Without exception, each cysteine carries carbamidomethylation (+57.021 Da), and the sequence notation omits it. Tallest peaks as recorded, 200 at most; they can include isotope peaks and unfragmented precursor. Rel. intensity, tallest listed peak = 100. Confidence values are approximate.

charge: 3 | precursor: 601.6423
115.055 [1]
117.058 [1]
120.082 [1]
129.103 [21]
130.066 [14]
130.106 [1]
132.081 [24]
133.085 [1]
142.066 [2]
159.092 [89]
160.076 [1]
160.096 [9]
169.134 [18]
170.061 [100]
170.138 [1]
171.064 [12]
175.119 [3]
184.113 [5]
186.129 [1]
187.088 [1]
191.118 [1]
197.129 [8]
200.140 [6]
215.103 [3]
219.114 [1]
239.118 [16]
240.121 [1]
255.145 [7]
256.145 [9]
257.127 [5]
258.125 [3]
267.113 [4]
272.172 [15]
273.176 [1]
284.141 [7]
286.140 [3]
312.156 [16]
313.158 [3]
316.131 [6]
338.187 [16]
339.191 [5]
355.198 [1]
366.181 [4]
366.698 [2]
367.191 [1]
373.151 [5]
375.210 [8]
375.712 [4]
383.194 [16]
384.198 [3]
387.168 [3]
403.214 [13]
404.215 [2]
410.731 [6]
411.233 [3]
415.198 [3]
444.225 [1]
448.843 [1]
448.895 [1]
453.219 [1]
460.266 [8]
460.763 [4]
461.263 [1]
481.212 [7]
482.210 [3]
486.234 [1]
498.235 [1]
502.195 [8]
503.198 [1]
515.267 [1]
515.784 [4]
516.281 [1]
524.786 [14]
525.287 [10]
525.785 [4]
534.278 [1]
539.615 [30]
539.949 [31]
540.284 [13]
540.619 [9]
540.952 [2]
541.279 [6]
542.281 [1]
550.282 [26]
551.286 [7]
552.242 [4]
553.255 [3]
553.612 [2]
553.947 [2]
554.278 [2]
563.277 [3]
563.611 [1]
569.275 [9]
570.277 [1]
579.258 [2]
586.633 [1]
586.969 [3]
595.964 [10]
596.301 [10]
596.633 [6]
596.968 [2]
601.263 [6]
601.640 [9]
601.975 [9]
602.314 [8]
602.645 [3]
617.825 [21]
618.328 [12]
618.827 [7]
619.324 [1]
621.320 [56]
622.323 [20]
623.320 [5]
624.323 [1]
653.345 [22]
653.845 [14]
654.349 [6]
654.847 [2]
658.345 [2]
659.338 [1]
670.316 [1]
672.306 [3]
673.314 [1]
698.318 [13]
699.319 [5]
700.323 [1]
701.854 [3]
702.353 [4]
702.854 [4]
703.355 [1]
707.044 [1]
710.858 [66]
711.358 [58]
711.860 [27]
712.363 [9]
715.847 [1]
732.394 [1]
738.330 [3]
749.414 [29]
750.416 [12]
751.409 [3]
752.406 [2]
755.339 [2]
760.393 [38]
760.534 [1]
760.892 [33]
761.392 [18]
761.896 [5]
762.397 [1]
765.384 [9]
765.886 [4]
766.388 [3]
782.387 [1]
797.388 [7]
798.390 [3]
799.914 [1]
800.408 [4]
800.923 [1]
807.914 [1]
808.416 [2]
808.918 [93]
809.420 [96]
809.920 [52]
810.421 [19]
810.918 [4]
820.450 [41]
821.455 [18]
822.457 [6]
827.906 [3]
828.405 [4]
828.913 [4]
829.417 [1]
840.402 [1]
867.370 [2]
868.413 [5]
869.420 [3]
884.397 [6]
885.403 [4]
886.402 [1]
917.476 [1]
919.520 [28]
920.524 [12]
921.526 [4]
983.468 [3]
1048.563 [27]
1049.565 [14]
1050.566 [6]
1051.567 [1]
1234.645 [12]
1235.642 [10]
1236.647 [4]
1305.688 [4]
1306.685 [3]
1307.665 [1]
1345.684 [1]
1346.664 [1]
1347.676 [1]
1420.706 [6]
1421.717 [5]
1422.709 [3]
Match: WPVDAWEVAKAFMPR (prob. 99%)
Modifications: none
Chemical formula: C86H123N21O20S
Theoretical neutral mass: 1801.8974 Da
Precursor mass error: +4.3 ppm
Matched intensity: 79%
Backbone bonds with an ion: 14 of 14
Observed mass: 1801.905 Da
Order not shown by the fragments: none
Interpreted peaks:
- 120.08: Imm-F
- 159.09: Imm-W
- 160.10: Imm-W M+1
- 169.13: int PV-CO
- 170.14: int PV-CO M+1
- 175.12: y1+
- 191.12: int AF-CO
- 197.13: int PV
- 200.14: int AK
- 215.10: int VD
- 219.11: int AF
- 255.15: y2-NH3+
- 256.15: a2+
- 258.13: int AW
- 272.17: y2+
- 273.18: y2+ M+1
- 284.14: b2+
- 286.14: int VDA
- 312.16: int PVD
- 313.16: int PVD M+1
- 316.13: int WE
- 366.70: y6-NH3++
- 373.15: int DAW
- 375.21: y6++
- 375.71: y6++ M+1
- 383.19: int PVDA
- 384.20: int PVDA M+1
- 387.17: int AWE
- 403.21: y3+
- 404.22: y3+ M+1
- 410.73: y7++
- 411.23: y7++ M+1
- 415.20: int WEV
- 460.27: y8++
- 486.23: int AWEV
- 498.24: b4+
- 502.20: int DAWE
- 503.20: int DAWE M+1
- 515.78: y9-H2O++
- 516.28: y9-H2O++ M+1
- 524.79: y9++
- 525.29: y9++ M+1
- 525.79: y9++ M+2
- 539.62: y14+++
- 539.95: y14+++ M+1
- 540.28: y14+++ M+2
- 540.62: y14+++ M+3
- 541.28: a5+
- 542.28: a5+ M+1
- 550.28: y4+
- 551.29: y4+ M+1
- 569.28: b5+
- 570.28: b5+ M+1
- 595.96: precursor-NH3+++
- 596.30: precursor-NH3+++ M+1
- 596.63: precursor-NH3+++ M+2
- 596.97: precursor-NH3+++ M+3
- 601.64: precursor+++
- 601.98: precursor+++ M+1
- 602.31: precursor+++ M+2
- 602.65: precursor+++ M+3
- 617.83: y10++
- 618.33: y10++ M+1
- 618.83: y10++ M+2
- 619.32: y10++ M+3
- 621.32: y5+
- 622.32: y5+ M+1
- 653.35: y11++
- 653.85: y11++ M+1
- 654.35: y11++ M+2
- 654.85: y11++ M+3
- 698.32: int PVDAWE
- 699.32: int PVDAWE M+1
- 700.32: int PVDAWE M+2
- 701.85: y12-H2O++
- 702.35: y12-H2O++ M+1
- 702.85: y12-H2O++ M+2
- 703.36: y12-H2O++ M+3
- 710.86: y12++
- 711.36: y12++ M+1
- 711.86: y12++ M+2
- 712.36: y12++ M+3
- 732.39: y6-NH3+
- 749.41: y6+
- 750.42: y6+ M+1
- 760.39: y13++
- 760.89: y13++ M+1
- 761.39: y13++ M+2
- 761.90: y13++ M+3
- 799.91: y14-H2O++
- 800.41: y14-NH3++
- 808.92: y14++
- 809.42: y14++ M+1
- 809.92: y14++ M+2
- 810.42: y14++ M+3
- 820.45: y7+
- 821.46: y7+ M+1
- 822.46: y7+ M+2
- 884.40: b7+
- 885.40: b7+ M+1
- 886.40: b7+ M+2
- 919.52: y8+
- 920.52: y8+ M+1
- 921.53: y8+ M+2
- 983.47: b8+
- 1048.56: y9+
- 1049.57: y9+ M+1
- 1050.57: y9+ M+2
- 1051.57: y9+ M+3
- 1234.65: y10+
- 1235.64: y10+ M+1
- 1236.65: y10+ M+2
- 1305.69: y11+
- 1306.69: y11+ M+1
- 1420.71: y12+
- 1421.72: y12+ M+1
- 1422.71: y12+ M+2

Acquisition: The sample was taken from Homo sapiens. Digestion protease: trypsin. Fragmentation technique: HCD.